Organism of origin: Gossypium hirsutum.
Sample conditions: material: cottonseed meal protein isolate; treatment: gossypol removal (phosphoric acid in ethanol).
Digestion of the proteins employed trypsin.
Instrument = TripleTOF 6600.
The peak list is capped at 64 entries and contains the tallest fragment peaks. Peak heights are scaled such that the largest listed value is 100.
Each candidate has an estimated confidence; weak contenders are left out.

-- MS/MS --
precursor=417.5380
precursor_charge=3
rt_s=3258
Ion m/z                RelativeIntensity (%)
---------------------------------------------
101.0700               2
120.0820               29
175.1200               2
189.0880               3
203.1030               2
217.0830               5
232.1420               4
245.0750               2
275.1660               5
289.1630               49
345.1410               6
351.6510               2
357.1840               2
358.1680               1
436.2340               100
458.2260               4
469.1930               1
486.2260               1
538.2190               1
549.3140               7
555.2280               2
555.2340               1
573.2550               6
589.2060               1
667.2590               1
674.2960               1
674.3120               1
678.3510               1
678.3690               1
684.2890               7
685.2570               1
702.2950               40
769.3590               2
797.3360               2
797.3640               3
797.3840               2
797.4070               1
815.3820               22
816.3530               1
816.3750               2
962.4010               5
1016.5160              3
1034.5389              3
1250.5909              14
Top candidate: SEQLDELFGGR (prob. 99%)
Molecular formula: C53H83N15O20 | Error: -1.4 ppm | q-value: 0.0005 | Order not shown by the fragments: S1-E2
Peak assignments: Q immonium at 101.0700, F immonium at 120.0820, y1 at 175.1200, a2 at 189.0880, b2 at 217.0830, y2 at 232.1420, y5^2+ at 275.1660, y3 at 289.1630, b3 at 345.1410, y4 at 436.2340, b4 at 458.2260, y5 at 549.3140, b5-H2O at 555.2340, b5 at 573.2550, y6 at 678.3510, b6-H2O at 684.2890, b6 at 702.2950, b7-H2O at 797.3640, b7 at 815.3820, y9-H2O at 1016.5160, y9 at 1034.5389